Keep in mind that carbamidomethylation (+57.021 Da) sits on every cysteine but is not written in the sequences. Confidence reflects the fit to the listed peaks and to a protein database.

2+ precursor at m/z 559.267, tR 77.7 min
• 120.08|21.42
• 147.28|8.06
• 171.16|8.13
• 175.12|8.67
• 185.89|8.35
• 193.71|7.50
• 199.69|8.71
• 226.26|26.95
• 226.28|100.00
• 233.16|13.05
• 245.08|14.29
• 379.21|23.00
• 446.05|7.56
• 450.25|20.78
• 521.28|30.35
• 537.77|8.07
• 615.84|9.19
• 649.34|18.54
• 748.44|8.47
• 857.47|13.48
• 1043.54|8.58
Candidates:
1. (-17.03)-QLDEQAAGFR 99%
Mods: cyclisation to pyroglutamate on the N-terminus
Chemical formula: C48H72N14O17
Theoretical neutral mass: 1116.5200 Da
Backbone bonds with an ion: 5 of 9
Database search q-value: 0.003
Protein: Uncharacterized protein (CHLRE_18g749797v5, A0A2K3CNK3)
Protein positions: 325-334
Measured neutral mass: 1116.519 Da
Fragment ions: 120.08 imm F; 175.12 y1; 379.21 y3; 450.25 y4; 521.28 y5; 649.34 y6

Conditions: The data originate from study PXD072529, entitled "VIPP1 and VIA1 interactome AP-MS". Organisms in this study: Synechocystis sp. PCC 6803 and Chlamydomonas reinhardtii. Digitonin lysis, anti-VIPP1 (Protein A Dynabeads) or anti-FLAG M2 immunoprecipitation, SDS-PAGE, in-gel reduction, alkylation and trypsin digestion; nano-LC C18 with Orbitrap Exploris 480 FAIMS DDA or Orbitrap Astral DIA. Sample details: extract: co-immunoprecipitation eluate, in-gel trypsin digest. Enzyme: trypsin. The technique used to fragment the peptides was HCD.